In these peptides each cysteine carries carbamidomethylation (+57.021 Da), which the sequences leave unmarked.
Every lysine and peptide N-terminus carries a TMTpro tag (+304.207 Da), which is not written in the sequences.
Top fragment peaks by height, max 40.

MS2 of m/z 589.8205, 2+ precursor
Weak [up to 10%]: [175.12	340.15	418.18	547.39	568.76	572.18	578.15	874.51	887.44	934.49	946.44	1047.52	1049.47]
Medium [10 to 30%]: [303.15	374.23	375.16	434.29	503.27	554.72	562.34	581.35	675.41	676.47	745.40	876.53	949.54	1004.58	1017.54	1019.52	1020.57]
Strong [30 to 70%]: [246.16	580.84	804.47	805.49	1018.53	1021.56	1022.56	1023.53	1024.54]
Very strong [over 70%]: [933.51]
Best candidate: ELEEAQR
Conf.: 0.99
Modified residues: only the fixed ones
Formula: C43[13C]7H84N12[15N]2O18
Calculated monoisotopic mass: 1177.6264 Da
Precursor error: +0.1 ppm
Matched intensity: 27%
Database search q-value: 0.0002
Ions assigned: 175.12: y(1), 303.15: y(2), 374.23: y(3), 434.29: b(1), 503.27: y(4), 547.39: b(2), 580.84: prec-H2O²⁺, 676.47: b(3), 745.40: y(6), 805.49: b(4), 876.53: b(5), 1004.58: b(6)

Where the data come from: Sample origin: Streptomyces formicae. The sample: material: whole-cell biomass; medium: SFM agar; time: 5 days growth. The enzyme used for digestion was trypsin. The instrument was Orbitrap Eclipse, and the fragmentation method was CID. The fragment scans are low resolution (about ±0.5 m/z).